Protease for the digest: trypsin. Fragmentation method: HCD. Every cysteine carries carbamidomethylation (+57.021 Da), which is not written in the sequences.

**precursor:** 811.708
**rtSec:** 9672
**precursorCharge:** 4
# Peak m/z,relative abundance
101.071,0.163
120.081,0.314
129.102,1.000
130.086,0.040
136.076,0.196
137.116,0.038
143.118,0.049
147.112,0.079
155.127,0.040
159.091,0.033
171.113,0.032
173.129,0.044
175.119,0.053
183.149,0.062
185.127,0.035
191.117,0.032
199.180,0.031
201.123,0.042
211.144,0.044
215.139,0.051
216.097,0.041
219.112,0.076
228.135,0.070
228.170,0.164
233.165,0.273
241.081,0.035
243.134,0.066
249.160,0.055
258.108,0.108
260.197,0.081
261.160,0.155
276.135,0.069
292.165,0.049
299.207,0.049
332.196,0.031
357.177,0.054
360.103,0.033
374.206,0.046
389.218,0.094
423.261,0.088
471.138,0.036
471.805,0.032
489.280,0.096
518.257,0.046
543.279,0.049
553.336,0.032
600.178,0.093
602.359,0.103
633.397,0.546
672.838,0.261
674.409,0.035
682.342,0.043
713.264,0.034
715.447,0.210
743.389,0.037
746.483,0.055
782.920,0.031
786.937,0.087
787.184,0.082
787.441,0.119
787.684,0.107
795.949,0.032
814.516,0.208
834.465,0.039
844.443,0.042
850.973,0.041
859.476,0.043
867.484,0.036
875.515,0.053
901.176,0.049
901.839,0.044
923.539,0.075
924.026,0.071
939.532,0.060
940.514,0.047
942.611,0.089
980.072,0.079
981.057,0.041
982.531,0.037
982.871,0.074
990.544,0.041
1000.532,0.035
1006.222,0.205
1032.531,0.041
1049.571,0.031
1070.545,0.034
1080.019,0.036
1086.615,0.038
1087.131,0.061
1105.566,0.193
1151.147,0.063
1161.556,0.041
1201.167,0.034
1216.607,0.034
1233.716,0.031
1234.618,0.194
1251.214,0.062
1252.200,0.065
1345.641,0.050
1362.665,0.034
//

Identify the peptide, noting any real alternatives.
VKAEDTVTVENVLKQNELQYKVLISNLR (near certain)

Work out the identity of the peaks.
* 101.071 = immonium Q
* 136.076 = immonium Y
* 175.119 = y1
* 211.144 = b2-17
* 228.170 = b2
* 299.207 = b3
* 357.177 = int(NEL)
* 471.805 = y8^2+
* 489.280 = y4
* 543.279 = b5
* 553.336 = y9^2+
* 602.359 = y5
* 715.447 = y6
* 743.389 = b7
* 786.937 = y13-17^2+
* 787.441 = y13-17^2+ isotope
* 814.516 = y7
* 834.465 = y21^3+
* 844.443 = b8
* 850.973 = y14-17^2+
* 859.476 = y14^2+
* 867.484 = y22^3+
* 901.176 = y23^3+
* 923.539 = y15^2+
* 939.532 = y24^3+
* 942.611 = y8
* 980.072 = y16^2+
* 982.531 = y25^3+
* 982.871 = y25^3+ isotope
* 1006.222 = y26^3+
* 1086.615 = y18^2+
* 1151.147 = y19^2+
* 1233.716 = y10
* 1251.214 = y21^2+

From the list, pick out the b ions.
b2, b3, b5, b7 and b8.

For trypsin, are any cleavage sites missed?
3 missed: after K2, K14 and K21.

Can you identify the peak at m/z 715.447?
The ion y6 gives the peak at m/z 715.447; it corresponds to the last 6 residues (LISNLR), charge 1+.

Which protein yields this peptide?
Carboxypeptidase B (CPB1, P15086), residues 71 to 98.